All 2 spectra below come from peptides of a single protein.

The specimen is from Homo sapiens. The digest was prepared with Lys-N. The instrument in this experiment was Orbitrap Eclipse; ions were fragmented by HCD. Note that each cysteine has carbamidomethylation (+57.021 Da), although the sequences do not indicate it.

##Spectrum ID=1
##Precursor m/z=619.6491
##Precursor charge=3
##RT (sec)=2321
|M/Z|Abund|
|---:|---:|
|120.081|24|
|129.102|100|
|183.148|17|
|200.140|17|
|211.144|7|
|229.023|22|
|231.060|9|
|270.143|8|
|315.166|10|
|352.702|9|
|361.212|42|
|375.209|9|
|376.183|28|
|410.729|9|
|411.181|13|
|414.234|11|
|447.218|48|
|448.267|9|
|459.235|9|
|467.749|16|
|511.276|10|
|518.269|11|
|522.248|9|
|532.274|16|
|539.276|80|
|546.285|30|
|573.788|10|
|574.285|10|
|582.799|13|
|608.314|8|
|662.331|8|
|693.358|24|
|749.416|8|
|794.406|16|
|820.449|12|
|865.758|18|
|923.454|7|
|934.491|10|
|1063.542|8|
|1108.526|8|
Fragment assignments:
376.183 y3
447.218 y4
546.285 y5
693.358 y6
794.406 y7
923.454 y8
1108.526 y10
539.276 b4
270.143 b4++
749.416 b6
375.209 b6++
820.449 b7
410.729 b7++
934.491 b8
467.749 b8++
1063.542 b9
532.274 b9++
582.799 b10++
231.060 y2-NH3
522.248 b4-NH3
459.235 b8-NH3++
573.788 b10-H2O++
574.285 b10-NH3++
183.148 internal PL-CO
200.140 internal AK
211.144 internal PL
315.166 internal AKD
411.181 internal CLH
414.234 internal VAKD
120.081 imm F
Top hit: KCLHPLANETFVAKDN [very high]

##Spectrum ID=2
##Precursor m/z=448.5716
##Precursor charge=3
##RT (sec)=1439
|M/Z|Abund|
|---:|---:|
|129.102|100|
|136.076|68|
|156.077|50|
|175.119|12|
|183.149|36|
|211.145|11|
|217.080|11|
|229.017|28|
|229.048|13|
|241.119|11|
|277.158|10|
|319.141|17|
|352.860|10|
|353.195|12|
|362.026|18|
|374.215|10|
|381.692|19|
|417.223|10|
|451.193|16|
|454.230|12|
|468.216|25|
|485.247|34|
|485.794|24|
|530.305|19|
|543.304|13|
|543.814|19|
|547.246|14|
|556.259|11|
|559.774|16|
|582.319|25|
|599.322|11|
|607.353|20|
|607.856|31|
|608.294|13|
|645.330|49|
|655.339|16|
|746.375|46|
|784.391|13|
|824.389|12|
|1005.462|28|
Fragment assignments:
319.141 y2
547.246 y4
381.692 y6++
1005.462 y9
559.774 y10++
608.294 y11++
582.319 b6
454.230 internal PIGAD
136.076 imm Y
Top hit: KPIGADSKEVHY [very high]

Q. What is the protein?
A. Four and a half LIM domains protein 1 (FHL1, Q13642).

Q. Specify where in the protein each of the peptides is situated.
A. KPIGADSKEVHY (45-56), KCLHPLANETFVAKDN (70-85).

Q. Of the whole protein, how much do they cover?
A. Together they cover 28 out of 323 residues (9%).